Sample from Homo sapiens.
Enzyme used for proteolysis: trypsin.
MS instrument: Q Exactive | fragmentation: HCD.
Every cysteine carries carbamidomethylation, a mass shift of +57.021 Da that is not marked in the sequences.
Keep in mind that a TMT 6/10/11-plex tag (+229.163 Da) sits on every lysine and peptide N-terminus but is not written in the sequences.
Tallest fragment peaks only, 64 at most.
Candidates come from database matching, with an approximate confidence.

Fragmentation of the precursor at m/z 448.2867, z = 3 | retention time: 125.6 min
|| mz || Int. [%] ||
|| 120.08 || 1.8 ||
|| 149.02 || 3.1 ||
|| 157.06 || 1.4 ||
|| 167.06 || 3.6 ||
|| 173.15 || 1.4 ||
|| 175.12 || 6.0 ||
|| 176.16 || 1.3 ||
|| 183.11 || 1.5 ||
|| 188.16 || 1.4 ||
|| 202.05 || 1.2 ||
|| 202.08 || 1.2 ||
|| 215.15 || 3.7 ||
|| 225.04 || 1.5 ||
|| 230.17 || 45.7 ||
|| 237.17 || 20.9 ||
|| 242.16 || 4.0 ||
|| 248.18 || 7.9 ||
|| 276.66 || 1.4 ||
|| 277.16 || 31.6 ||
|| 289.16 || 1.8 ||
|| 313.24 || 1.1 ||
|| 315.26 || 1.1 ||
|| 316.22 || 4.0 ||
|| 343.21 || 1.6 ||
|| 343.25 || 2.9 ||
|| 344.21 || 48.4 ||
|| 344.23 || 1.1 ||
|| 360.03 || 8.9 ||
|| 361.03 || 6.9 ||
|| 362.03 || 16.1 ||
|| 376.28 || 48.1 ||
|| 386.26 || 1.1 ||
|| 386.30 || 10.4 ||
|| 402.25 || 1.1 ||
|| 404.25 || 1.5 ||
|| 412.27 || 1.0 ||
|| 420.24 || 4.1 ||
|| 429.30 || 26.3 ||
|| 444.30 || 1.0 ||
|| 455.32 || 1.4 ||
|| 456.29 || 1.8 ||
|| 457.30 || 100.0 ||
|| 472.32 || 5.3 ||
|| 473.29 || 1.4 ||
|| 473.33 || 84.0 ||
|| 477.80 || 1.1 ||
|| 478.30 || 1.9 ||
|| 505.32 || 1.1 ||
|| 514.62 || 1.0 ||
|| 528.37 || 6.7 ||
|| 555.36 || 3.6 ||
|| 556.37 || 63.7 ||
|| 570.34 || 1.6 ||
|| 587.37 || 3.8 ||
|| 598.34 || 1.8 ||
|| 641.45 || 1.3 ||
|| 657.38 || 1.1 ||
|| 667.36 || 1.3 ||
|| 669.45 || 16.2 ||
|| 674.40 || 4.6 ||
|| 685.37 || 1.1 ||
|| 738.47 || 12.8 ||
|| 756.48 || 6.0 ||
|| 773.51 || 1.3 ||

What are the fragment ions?
y1 376.28, y2 473.33, y2^2+ 237.17, y3 587.37, y4 674.40, b1 344.21, b2 457.30, b3 556.37, b4 669.45, b5 756.48, y2-18 455.32, y3-17 570.34, y4-17 657.38, b5-18 738.47, a1 316.22, a2 429.30, a3 528.37, a4 641.45, internal SN 202.08, whole tag 230.17

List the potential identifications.
NIVLSNPK - 0.99